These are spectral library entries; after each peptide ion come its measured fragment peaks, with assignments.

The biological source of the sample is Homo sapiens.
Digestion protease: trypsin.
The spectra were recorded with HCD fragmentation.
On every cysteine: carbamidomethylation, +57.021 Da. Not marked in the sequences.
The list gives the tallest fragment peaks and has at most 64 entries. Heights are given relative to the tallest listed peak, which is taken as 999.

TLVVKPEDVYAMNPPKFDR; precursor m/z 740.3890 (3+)
104.053 218 imm(M)
120.081 94 imm(F)
129.102 730
136.076 722 imm(Y)
143.118 56
171.112 92
171.149 70
175.119 408 y(1)
187.144 752 a(2)
211.119 59
215.139 999 b(2)
228.170 267 int. VK
242.149 205
246.090 65 int. MN
314.207 814 b(3)
327.238 56 int. VVK
331.684 68 y(5)(2+)
342.129 148 int. PED
380.210 623 y(6)(2+)
385.281 57 a(4)
406.208 65
413.203 57
413.275 167 b(4)
428.719 179 y(7)-17(2+)
435.271 223
437.237 91
441.197 122 int. PEDV
491.283 65 b(9)(2+)
502.751 80 y(8)(2+)
538.270 61 y(9)(2+)
569.292 82
572.816 94 b(10)(2+)
602.965 84
603.300 120
604.259 62 int. PEDVY
608.334 80 b(11)(2+)
662.361 311 y(5)
669.010 75 y(17)(3+)
669.341 108 y(11)(2+)
675.300 84 int. PEDVYA
732.361 78
759.413 902 y(6)
778.319 82
803.390 91
839.897 728 y(14)(2+)
856.430 126 y(7)-17
873.456 384 y(7)
877.389 71
882.491 88 b(8)
903.944 285 y(15)(2+)
953.477 132 y(16)(2+)
981.560 301 b(9)
987.469 62 y(8)-17
1001.513 76
1003.012 87 y(17)(2+)
1003.516 118 y(17)(2+) isotope
1004.499 219 y(8)
1024.453 80
1046.488 160
1075.533 167 y(9)
1125.504 147
1144.620 57 b(10)
1215.661 113 b(11)
1238.596 107 y(10)
Confidence: confident

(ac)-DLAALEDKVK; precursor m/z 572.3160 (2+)
110.071 106
120.080 81
128.107 95
129.102 233 y(1)-18
130.050 66 a(1)
130.086 47 y(1)-17
136.076 81
147.112 118 y(1)
157.133 37 int. LA-28
183.113 55
185.127 39 int. LA
197.127 30
201.123 170
215.140 25
225.123 121
226.223 26
229.117 96
241.189 27
243.134 999 a(2)
244.127 51 int. DK
246.125 40
246.180 33 y(2)
253.117 94 b(2)-18
256.167 40 int. LAA
264.134 61
271.128 526 b(2)
274.120 37
284.170 28
292.126 60
300.153 55
324.154 54 b(3)-18
342.165 286 b(3)
373.173 29 int. EDK
374.275 91 y(3)
376.446 29
385.199 33
387.200 31
413.201 99 b(4)
437.253 34 y(8)(2+)
489.300 64 y(4)
500.238 29
512.294 101
513.796 46
557.298 41
562.835 97
563.326 66
585.326 43
618.345 149 y(5)
625.378 85
628.315 31
656.360 76
702.335 25
705.373 47
722.417 39
727.398 96
731.427 298 y(6)
738.458 93
802.465 566 y(7)
826.457 29
851.543 69
852.536 33
873.503 663 y(8)
897.522 29
1114.928 26
Confidence: confident

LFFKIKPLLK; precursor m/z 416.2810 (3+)
103.054 24
110.071 64
120.081 999 imm(F)
129.102 993 y(1)-18
130.086 206 y(1)-17
136.075 53
147.113 270 y(1)
158.092 15
159.091 27
175.119 74
183.149 43 int. PL-28
197.164 21
199.180 19
201.123 21
211.144 95 int. PL
231.149 27
233.164 451 a(2)
234.123 17
235.670 60 y(4)(2+)
242.186 70 y(2)-18
246.155 73
251.149 19
259.143 17
260.196 131 y(2)
261.159 87 b(2)
267.149 206 int. FF-28
270.181 26
276.170 158 int. FK
295.143 54 int. FF
324.227 58 int. PLL
333.192 38
342.238 18
359.239 47
366.723 31
367.230 19
370.280 22 int. KIK
373.280 33 y(3)
389.254 70 b(6)(2+)
411.793 36 y(7)-17(2+)
414.212 19
420.307 177 y(7)(2+)
423.238 32 int. FFK
452.322 66 y(4)-18
470.333 312 y(4)
480.320 40
488.318 20
493.841 288 y(8)(2+)
517.349 29 int. FKIK
533.271 38
536.322 91 b(4)
565.405 17
567.375 254 y(9)(2+)
580.417 38
598.428 124 y(5)
635.386 18
649.405 17 b(5)
693.500 60
711.511 251 y(6)
727.485 24
839.606 120 y(7)
840.567 39
841.560 29
874.554 17 b(7)
987.633 32 b(8)
Confidence: confident

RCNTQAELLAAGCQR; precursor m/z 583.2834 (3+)
101.071 179 imm(Q)
101.107 104
102.055 328 imm(E)
110.071 524
115.087 81
120.081 629
129.066 106
129.102 834
130.065 85
130.086 242
133.043 85 imm(C(cam))
136.076 581
143.118 97
147.113 311
159.092 196
169.133 480
171.112 81
175.119 473 y(1)
177.102 114
185.056 114
197.128 252
200.103 121 int. AAG
201.087 166
201.123 108
210.025 210
229.116 90
242.077 155
246.155 177
260.085 94
286.150 86 y(2)-17
309.130 328
311.110 91
334.176 128
359.239 174
366.166 190 b(6)(2+)
379.160 81
430.689 141 b(7)(2+)
463.208 130 y(3)
487.228 99 b(8)(2+)
496.299 112
520.229 687 y(4)
591.266 792 y(5)
612.309 252
660.289 276 b(5)
662.303 999 y(6)
692.301 143
697.403 156
703.331 100 a(6)
723.340 92 b(13)(2+)
731.323 237 b(6)
734.324 220
740.368 327
775.388 422 y(7)
807.841 116
808.333 170
832.374 103 a(7)
833.391 102
860.367 937 b(7)
866.485 94
888.469 134 y(8)
945.455 133 a(8)
973.451 500 b(8)
996.387 92
1160.448 85
Confidence: confident